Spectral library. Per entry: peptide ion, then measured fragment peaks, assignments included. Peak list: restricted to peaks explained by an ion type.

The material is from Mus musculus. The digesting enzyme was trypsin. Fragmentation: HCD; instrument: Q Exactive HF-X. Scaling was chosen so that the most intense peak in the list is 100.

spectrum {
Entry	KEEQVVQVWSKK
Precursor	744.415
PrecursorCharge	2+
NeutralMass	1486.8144
Peak m/z,int [%],Annotation
1230.6864,7,y(10)
940.5075,7,b(8)
874.5163,9,y(7)
735.9023,7,p-NH3^2+
548.3217,6,y(4)
531.2937,10,y(4)-NH3
412.2202,5,b(7)-H2O^2+
362.2404,6,y(3)
275.2086,5,y(2)
240.1340,7,b(2)-H2O
147.1129,22,y(1)
130.0864,13,y(1)-NH3
129.1024,100,y(1)-H2O
}
Assignment confidence: very strong, 99%

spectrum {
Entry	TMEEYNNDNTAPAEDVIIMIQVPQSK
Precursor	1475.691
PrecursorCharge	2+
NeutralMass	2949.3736
Peak m/z,int [%],Annotation
1954.0391,4,y(18)
1840.0027,5,y(17)
1738.9388,13,y(16)
1667.9048,55,y(15)
1499.8127,5,y(13)
1370.7797,5,y(12)
1283.4824,4,b(11)
1266.4578,9,b(11)-NH3
1265.4677,5,b(11)-H2O
1195.4136,5,b(10)-NH3
1156.6755,9,y(10)
1043.5964,17,y(9)
930.5081,30,y(8)
799.4692,18,y(7)
686.3845,19,y(6)
669.3560,8,y(6)-NH3
668.3746,4,y(6)-H2O
625.3207,8,int. PAEDVI
558.3254,17,y(5)
512.2364,5,int. PAEDV
491.1814,5,b(4)
459.2561,100,y(4)
441.2433,5,y(4)-H2O
313.1497,4,int. PQS
234.1444,5,y(2)
226.1186,9,int. PQ
}
Assignment confidence: very strong, 99%